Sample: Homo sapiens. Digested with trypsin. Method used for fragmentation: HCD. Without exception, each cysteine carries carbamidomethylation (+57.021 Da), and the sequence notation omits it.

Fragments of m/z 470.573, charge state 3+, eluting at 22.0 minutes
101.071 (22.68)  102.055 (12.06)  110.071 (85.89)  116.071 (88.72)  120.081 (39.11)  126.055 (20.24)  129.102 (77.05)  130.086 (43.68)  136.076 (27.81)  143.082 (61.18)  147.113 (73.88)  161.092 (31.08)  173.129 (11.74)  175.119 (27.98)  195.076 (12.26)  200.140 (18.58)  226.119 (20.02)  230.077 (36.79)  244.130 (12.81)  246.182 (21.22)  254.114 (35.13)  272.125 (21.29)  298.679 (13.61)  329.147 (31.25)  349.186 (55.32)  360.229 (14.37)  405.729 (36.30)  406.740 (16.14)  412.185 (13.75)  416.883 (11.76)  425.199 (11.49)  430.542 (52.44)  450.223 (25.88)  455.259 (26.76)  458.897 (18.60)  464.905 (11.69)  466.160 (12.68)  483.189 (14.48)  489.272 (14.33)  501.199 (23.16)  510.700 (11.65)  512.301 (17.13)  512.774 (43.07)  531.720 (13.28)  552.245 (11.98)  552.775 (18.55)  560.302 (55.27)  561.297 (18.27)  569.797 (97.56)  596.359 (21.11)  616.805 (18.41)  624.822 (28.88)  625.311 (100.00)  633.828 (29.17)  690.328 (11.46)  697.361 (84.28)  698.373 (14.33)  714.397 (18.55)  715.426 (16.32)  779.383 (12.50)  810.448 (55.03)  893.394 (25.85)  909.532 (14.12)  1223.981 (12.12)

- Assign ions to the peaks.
  101.071 imm(Q); 102.055 imm(E); 110.071 imm(H); 116.071 a1+; 129.102 y1-H2O+; 130.086 y1-NH3+; 147.113 y1+; 230.077 ND internal; 244.130 a2+; 246.182 y2+; 254.114 b2-H2O+; 272.125 b2+; 329.147 NDV internal; 349.186 y6++; 360.229 y3+; 405.729 y7++; 455.259 y8++; 464.905 parent-NH3+++; 483.189 b4-H2O+; 489.272 y4+; 501.199 b4+; 512.774 y9++; 560.302 y5+; 569.797 y10++; 624.822 y11-H2O++; 625.311 y11-NH3++; 633.828 y11++; 697.361 y6+; 810.448 y7+; 909.532 y8+

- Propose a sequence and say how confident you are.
  1. [+42.0106]-TQNDVLHAENVK [99%]

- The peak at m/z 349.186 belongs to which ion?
  It is y6++ at m/z 349.186: the last 6 residues (HAENVK), charge 2+.

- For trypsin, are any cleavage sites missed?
  Missed cleavages: none.

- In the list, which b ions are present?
  b2 and b4.

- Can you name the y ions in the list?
  y1, y2, y3, y4, y5, y6, y7, y8, y9, y10 and y11.